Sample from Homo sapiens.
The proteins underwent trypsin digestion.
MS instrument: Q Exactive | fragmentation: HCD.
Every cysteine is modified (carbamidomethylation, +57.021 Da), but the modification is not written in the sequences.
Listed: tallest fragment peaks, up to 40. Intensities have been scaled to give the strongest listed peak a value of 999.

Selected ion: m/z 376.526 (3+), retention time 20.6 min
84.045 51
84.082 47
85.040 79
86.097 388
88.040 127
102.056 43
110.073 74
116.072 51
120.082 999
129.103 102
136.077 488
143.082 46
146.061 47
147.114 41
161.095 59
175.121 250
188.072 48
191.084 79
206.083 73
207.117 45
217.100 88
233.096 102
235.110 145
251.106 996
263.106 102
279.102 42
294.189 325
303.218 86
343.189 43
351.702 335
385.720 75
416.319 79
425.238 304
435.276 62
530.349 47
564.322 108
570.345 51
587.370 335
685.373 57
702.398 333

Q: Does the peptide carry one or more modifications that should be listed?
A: The answer is no.

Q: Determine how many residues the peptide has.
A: Length: 9 residues.

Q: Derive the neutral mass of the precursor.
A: Multiplying (m/z − 1.00728) by 3 gives a neutral mass of 1126.556 Da.

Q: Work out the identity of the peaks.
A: [(175.121, "y1"), (303.218, "y2"), (530.349, "y4"), (587.370, "y5"), (294.189, "y5++"), (702.398, "y6"), (351.702, "y6++"), (425.238, "y7++"), (279.102, "b2"), (570.345, "y5-NH3"), (685.373, "y6-NH3"), (343.189, "y6-NH3++"), (88.040, "a1"), (251.106, "a2"), (235.110, "int FD-CO"), (263.106, "int FD"), (84.082, "immonium K-NH3"), (86.097, "immonium L/I"), (120.082, "immonium F"), (136.077, "immonium Y")]

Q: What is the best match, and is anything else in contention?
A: DYFDGNLKR - 99%

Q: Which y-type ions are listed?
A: y1, y2, y4, y5, y6 and y7.

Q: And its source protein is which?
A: Protein disulfide-isomerase A3 (PDIA3, P30101), residues 355 to 363.

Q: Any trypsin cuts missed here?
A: 1 (after K8).

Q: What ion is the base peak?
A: mz=120.082; ion=immonium F; description=the immonium ion of phenylalanine